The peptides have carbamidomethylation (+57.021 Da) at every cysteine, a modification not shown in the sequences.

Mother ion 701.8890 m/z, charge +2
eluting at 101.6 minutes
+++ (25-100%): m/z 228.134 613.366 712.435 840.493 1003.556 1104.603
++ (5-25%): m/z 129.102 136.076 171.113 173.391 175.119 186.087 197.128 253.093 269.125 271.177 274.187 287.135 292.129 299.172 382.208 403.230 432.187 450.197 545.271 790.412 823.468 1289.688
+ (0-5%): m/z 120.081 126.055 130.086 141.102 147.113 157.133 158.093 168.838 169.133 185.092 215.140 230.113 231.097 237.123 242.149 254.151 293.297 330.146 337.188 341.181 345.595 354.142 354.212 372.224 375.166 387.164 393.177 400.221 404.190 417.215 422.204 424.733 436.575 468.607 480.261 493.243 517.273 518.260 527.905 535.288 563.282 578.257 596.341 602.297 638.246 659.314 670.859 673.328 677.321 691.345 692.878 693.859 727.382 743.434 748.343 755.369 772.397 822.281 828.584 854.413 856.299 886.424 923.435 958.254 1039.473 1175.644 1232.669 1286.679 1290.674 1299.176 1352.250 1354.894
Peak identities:
ion	m/z
y1 +R	175.119
y2 +V	274.187
y3 +E	403.230
y5 +PI	613.366
y6 +V	712.435
y7 +Q	840.493
y8 +Y	1003.556
y9 +T	1104.603
y10 +A	1175.644
y11 +G	1232.669
y12 +G	1289.688
b2 +IG	171.113
b3 +G	228.134
b4 +A	299.172
b5 +T	400.221
b6 +Y	563.282
b7 +Q	691.345
b8 +V	790.412
y1-NH3	158.093
y5-NH3	596.341
y7-NH3	823.468
b5-H2O	382.208
b6-H2O	545.271
b7-H2O	673.328
b8-H2O	772.397
a4	271.177
a5	372.224
a6	535.288
prec-H2O++	692.878
int. VP-CO	169.133
int. GGA	186.087
int. VP	197.128
int. GAT	230.113
int. GGAT	287.135
int. YQ	292.129
int. TYQ-H2O	375.166
int. TYQ	393.177
Y immonium	136.076
Best hit: IGGATYQVPIEVR
Certainty: 99%
Mods: none
Formula: C63H103N17O19
Precursor mass error: +1.3 ppm
Matched intensity: 69%

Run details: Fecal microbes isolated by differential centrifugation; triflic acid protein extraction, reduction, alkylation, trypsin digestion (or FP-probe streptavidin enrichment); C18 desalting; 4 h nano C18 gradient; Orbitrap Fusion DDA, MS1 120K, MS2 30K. Recorded for this sample: organism: human gut microbiota; material: fecal microbes (stool). Proteins were digested with trypsin. Instrument: Orbitrap Fusion, HCD.